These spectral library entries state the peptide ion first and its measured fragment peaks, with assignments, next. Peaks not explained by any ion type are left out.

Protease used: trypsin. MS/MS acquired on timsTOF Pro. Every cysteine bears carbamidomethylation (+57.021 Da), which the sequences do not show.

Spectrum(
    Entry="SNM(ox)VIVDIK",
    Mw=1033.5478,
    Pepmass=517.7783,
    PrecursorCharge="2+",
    ions=[(260.194, 24, "y2"), (328.183, 100, "int. IVD"), (331.105, 21, "b3-H2O"), (349.114, 22, "b3"), (375.220, 31, "y3"), (427.251, 32, "int. VIVD"), (431.158, 16, "b4-NH3"), (474.290, 70, "y4"), (587.367, 35, "y5"), (686.440, 53, "y6"), (769.478, 21, "y7-CH4SO"), (833.471, 41, "y7")]
)
Match confidence: 0.99

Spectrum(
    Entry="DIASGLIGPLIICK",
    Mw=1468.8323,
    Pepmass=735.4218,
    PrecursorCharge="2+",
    ions=[(201.123, 4, "a2"), (307.138, 10, "y2"), (381.250, 8, "int. LIGP"), (420.230, 13, "y3"), (444.210, 11, "b5"), (529.297, 15, "a6"), (533.311, 6, "y4"), (539.280, 9, "b6-H2O"), (557.291, 21, "b6"), (646.393, 4, "y5"), (652.363, 5, "b7-H2O"), (670.371, 11, "b7"), (743.445, 32, "y6"), (800.467, 100, "y7"), (913.551, 48, "y8"), (1026.630, 3, "y9"), (1083.647, 7, "y10"), (1170.678, 10, "y11"), (1241.725, 9, "y12")]
)
Match confidence: 0.90
Other candidates: DIASGLIGPLLICK, 0.10

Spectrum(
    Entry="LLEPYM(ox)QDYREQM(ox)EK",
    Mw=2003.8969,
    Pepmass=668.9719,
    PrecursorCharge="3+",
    ions=[(418.699, 7, "y6^2"), (423.190, 12, "y3"), (439.165, 6, "int. YM(ox)Q"), (695.295, 25, "y10^2"), (744.826, 22, "y11-CH4SO^2"), (776.818, 9, "y11^2"), (1114.481, 9, "y8"), (1325.585, 20, "y10-CH4SO"), (1585.690, 87, "y12-CH4SO"), (1649.693, 100, "y12"), (1778.735, 24, "y13"), (1891.816, 16, "y14")]
)
Match confidence: 0.99